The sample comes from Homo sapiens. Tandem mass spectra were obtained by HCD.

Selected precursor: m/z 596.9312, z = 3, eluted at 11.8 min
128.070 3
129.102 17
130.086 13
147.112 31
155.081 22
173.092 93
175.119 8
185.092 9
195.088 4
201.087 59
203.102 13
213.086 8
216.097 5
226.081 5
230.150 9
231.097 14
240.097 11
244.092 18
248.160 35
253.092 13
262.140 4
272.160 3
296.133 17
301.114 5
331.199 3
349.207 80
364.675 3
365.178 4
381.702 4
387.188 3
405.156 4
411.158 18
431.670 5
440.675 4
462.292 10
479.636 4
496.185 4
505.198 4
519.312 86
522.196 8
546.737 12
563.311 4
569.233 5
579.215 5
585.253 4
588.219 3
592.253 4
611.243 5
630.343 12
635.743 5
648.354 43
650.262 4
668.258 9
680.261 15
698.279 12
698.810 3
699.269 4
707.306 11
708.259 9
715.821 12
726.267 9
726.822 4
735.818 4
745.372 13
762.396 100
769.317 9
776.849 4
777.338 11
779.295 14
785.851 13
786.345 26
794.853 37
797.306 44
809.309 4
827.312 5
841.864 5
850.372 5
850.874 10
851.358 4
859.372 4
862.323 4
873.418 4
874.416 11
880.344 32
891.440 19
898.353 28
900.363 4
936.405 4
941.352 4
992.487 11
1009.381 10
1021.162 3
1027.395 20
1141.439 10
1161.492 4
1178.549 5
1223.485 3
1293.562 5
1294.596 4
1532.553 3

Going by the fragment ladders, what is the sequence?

Neutral mass 1787.772 Da (precursor m/z 596.9312, 3+).

y ladder (C-terminus first), start = water + proton (19.018):
y1 147.112: +128.094 = K
y2 248.160: +101.048 = T
y3 349.207: +101.047 = T
y4 462.292: +113.085 = L/I
y5 519.312: +57.020 = G
y6 648.354: +129.042 = E
y7 762.396: +114.042 = N
y8 891.440: +129.044 = E
y9 992.487: +101.047 = T
y? 1178.549: +186.062 = a gap (could be W, or A + D, or E + G, in either order)
Last y ion to MH+: 610.23 = residues not identified by this step

b series read N-terminus first; origin at a proton (1.007):
b2 201.087: +200.080 = a gap (could be A + E, in either order)
b? 611.243: +410.156 = residues not identified by this step
b? 668.258: +57.015 = G
b? 797.306: +129.048 = E
b? 898.353: +101.047 = T
b? 1027.395: +129.042 = E
b? 1141.439: +114.044 = N

Sequence with mass gaps: <200.080><410.156>GETENEGLTTK. Leu and Ile weigh the same, so both are written L.

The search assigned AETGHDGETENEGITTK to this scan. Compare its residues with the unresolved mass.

The gap of 200.080 is AE, calculated 200.080.
The gap of 410.156 is TGHD, calculated 410.155.
Peptide mass: 1787.781 Da (calculated).

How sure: secure, 99%
Fragment ions:
y1-H2O 129.102
y1-NH3 130.086
y1 147.112
a2 173.092
int. TT-H2O 185.092
int. GH 195.088
b2 201.087
int. TT 203.102
int. ET-H2O 213.086
int. EN-CO 216.097
int. EN-H2O 226.081
y2-H2O 230.150
int. ET 231.097
int. EN 244.092
y2 248.160
int. HD 253.092
int. GIT 272.160
int. TGH 296.133
int. NEG 301.114
y3-H2O 331.199
y3 349.207
y7++ 381.702
int. TGHD 411.158
b9-H2O++ 440.675
y4 462.292
b10-H2O++ 505.198
y5 519.312
b6 611.243
y6-H2O 630.343
b12++ 635.743
y6 648.354
b7 668.258
y13-NH3++ 707.306
y13++ 715.821
y14-NH3++ 735.818
y7-NH3 745.372
y7 762.396
b8-H2O 779.295
y15-H2O++ 785.851
y15-NH3++ 786.345
y15++ 794.853
b8 797.306
y16-H2O++ 850.372
y16-H2O++ isotope 850.874
y16++ 859.372
y8-NH3 874.416
b9-H2O 880.344
y8 891.440
b9 898.353
y9 992.487
b10-H2O 1009.381
b10 1027.395
b11 1141.439
y11 1178.549